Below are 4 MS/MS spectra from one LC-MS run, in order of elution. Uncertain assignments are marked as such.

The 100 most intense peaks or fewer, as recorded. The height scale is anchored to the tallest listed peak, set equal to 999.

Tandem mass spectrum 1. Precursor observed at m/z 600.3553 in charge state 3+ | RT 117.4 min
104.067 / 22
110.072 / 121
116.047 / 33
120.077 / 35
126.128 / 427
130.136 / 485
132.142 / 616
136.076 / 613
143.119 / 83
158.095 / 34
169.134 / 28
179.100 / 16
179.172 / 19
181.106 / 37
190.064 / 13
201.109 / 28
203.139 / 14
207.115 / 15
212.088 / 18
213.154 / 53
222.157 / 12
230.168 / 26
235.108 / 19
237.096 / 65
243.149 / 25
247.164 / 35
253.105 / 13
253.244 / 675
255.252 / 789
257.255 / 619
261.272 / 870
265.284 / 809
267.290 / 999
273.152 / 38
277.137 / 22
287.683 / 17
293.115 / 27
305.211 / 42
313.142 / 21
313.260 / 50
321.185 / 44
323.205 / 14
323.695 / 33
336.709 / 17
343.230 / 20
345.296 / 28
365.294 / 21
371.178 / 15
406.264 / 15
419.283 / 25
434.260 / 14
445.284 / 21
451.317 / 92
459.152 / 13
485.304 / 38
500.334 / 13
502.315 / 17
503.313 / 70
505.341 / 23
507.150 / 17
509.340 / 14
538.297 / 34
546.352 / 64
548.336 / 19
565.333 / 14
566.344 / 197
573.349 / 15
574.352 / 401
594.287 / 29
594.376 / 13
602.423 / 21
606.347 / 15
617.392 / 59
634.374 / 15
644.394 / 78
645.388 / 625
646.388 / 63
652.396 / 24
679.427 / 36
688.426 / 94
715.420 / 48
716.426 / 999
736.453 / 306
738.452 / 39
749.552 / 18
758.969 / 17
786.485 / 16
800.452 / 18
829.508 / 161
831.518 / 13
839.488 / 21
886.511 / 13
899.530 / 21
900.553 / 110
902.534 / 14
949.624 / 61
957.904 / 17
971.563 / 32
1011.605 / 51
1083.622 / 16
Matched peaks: nothing assigned
First choice: unassigned

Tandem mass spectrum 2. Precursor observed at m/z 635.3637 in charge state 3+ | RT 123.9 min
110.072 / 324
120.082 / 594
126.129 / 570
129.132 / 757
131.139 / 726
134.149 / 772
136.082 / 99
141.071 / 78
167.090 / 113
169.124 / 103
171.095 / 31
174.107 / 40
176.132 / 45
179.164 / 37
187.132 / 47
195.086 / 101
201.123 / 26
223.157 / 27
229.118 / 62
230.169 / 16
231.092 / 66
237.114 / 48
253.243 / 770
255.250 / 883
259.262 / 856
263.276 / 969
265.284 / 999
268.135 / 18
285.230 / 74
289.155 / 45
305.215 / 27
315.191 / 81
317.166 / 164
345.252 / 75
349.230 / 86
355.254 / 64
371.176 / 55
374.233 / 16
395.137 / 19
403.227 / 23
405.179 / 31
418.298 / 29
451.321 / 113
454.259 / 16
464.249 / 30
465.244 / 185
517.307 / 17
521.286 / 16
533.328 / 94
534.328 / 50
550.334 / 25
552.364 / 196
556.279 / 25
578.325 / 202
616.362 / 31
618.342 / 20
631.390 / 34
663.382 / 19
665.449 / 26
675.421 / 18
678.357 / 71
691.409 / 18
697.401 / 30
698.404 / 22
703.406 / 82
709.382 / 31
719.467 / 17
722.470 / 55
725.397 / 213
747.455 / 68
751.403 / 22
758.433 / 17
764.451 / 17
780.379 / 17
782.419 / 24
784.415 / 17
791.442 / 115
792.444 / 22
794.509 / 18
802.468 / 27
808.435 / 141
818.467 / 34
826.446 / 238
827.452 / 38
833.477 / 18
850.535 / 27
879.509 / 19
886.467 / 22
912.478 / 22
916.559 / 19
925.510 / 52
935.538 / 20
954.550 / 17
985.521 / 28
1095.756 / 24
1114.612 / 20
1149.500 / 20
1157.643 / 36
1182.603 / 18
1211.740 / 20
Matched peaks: imm. H = 110.072 | imm. F = 120.082 | tag reporter = 126.129 | tag reporter = 129.132 | tag reporter = 131.139 | tag reporter = 134.149 | tag ion = 305.215 | y3 = 403.227 | b1 = 418.298 | b2 = 533.328 | b2 isotope = 534.328 | b3-18 = 616.362 | y5 = 678.357 | a4 = 719.467 | b4 = 747.455 | y6 = 791.442 | y6 isotope = 792.444 | y8 = 985.521
First choice: [+304.2071]-LDTLATGHLFQEVR
Confidence in the match: 0.35

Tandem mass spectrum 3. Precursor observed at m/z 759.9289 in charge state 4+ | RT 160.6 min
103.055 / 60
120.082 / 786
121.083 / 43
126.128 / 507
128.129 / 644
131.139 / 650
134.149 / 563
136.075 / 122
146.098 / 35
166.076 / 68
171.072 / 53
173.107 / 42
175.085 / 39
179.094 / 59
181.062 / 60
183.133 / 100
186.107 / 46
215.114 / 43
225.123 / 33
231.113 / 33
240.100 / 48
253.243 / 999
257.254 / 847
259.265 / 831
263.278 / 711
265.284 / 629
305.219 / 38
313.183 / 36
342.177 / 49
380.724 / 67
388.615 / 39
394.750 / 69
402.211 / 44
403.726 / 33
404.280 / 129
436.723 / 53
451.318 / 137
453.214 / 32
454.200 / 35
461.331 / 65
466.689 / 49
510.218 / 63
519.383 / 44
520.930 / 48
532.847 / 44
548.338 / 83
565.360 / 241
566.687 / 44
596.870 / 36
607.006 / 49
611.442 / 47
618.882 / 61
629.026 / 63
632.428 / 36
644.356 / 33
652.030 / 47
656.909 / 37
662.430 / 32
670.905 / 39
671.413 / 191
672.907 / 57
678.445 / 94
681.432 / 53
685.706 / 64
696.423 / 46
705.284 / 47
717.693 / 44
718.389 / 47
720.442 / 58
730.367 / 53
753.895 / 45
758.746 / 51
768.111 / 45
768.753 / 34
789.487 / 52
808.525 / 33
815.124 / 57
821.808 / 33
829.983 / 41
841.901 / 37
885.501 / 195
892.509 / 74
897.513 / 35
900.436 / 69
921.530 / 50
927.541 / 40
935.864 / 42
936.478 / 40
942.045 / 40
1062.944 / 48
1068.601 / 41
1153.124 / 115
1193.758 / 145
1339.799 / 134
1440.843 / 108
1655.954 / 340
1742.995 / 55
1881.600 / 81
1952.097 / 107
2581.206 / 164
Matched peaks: nothing assigned
First choice: unknown

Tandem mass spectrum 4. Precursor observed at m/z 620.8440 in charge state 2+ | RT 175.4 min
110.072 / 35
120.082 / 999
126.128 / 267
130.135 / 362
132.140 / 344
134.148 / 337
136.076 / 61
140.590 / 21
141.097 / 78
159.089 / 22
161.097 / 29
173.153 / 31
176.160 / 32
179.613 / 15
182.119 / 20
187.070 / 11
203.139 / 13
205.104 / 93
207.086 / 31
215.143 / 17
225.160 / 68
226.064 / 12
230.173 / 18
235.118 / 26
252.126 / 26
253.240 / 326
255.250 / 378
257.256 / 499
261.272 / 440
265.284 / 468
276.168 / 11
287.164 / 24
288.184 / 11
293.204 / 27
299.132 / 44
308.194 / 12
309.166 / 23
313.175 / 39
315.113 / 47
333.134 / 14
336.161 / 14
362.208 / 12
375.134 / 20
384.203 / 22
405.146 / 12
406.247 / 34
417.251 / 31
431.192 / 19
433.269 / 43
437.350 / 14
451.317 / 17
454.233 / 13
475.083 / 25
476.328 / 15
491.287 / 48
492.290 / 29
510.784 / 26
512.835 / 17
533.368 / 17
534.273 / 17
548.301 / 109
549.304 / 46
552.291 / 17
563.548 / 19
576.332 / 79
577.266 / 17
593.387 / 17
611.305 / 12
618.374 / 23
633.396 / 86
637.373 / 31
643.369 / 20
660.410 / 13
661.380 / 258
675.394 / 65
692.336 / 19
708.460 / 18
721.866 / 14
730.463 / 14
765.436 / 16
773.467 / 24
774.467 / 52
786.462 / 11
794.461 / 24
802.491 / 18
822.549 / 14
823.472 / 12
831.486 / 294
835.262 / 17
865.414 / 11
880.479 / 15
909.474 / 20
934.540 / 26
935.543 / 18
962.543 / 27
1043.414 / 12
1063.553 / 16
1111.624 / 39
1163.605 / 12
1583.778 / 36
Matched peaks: nothing assigned
First choice: no reliable match

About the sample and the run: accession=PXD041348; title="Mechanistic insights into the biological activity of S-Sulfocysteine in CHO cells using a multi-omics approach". organism=Cricetulus griseus. Experimental condition: run type: fraction series; strain: CHO-K1 GS; material: cells; extract: tryptic peptides, high pH reversed-phase fraction; fraction: fraction 3. Digestion enzyme: trypsin. For these measurements the instrument was timsTOF Pro.